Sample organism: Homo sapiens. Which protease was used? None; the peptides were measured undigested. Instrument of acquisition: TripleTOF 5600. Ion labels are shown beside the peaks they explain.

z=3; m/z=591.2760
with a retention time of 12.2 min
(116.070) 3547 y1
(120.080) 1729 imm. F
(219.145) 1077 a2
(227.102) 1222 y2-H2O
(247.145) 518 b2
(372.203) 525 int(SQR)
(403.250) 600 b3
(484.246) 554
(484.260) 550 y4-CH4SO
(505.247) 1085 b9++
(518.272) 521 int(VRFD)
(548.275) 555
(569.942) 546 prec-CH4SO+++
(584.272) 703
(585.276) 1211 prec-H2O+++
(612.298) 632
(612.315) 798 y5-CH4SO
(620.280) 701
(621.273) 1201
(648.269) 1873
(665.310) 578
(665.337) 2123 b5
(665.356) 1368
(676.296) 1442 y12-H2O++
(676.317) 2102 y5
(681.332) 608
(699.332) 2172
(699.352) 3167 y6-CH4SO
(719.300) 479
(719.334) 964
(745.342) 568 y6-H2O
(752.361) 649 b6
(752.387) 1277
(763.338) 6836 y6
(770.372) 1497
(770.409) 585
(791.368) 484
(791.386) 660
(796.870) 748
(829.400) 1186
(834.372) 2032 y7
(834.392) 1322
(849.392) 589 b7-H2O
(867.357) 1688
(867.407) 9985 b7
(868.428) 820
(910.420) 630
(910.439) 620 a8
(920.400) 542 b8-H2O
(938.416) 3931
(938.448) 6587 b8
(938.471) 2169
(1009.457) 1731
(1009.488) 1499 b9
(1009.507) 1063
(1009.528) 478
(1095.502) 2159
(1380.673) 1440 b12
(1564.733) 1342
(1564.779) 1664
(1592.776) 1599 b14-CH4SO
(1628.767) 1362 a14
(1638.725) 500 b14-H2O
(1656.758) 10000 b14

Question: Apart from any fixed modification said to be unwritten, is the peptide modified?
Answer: Yes. Modification list: oxidation on M13.

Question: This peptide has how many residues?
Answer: Number of residues: 15.

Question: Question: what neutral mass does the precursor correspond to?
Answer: The expression (m/z − 1.00728) × 3 evaluates to 1770.806 Da.

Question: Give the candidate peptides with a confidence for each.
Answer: {"FVRFDSDAASQRM(ox)EP": "99%"}

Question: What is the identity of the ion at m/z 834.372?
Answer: The peak at m/z 834.372 is y7: the last 7 residues (ASQRMEP), charge 1+.

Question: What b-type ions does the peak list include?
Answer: b2, b3, b5, b6, b7, b8, b9, b12 and b14.

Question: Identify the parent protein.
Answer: HLA class I histocompatibility antigen, A alpha chain (HLA-A, P04439), residues 57 to 71.